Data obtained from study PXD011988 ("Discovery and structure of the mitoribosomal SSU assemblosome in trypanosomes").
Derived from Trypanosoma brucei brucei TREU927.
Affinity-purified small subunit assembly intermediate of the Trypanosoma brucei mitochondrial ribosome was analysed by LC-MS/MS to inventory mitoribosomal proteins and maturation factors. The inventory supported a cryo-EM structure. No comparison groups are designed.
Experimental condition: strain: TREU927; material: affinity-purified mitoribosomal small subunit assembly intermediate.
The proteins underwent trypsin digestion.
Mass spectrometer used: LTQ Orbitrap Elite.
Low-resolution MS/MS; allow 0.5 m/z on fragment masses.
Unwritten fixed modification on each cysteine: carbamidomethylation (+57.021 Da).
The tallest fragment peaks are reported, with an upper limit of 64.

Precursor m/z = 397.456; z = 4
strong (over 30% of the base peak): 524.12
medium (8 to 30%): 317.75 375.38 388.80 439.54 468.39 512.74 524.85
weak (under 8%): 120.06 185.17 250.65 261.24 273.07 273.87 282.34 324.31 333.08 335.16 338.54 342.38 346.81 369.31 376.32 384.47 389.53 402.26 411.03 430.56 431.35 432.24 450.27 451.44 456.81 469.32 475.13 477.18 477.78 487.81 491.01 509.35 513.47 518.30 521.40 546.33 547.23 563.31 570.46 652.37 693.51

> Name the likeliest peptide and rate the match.
QRYDFQDLAFRK
Estimated confidence: very strong

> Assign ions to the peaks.
468.39 [b_7-H2O++]; 317.75 [y_5++]; 524.85 [b_8-H2O++]; 375.38 [y_6++]; 439.54 [y_7++]; 512.74 [y_8++]; 477.18 [b_7++]; 546.33 [b_4-NH3]; 450.27 [y_3]; 521.40 [y_4]; 282.34 [b_4++]; 570.46 [y_9++]; 120.06 [Imm-F]; 547.23 [b_4-NH3 M+1]; 451.44 [y_3 M+1]

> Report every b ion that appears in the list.
b4 and b7.

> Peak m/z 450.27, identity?
At m/z 450.27: y_3, corresponding to the last 3 residues (FRK), charge 1+.

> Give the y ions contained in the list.
y3, y4, y5, y6, y7, y8 and y9.

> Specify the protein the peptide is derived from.
Uncharacterized protein (Tb10.26.0600, Q389K5), residues 104 to 115.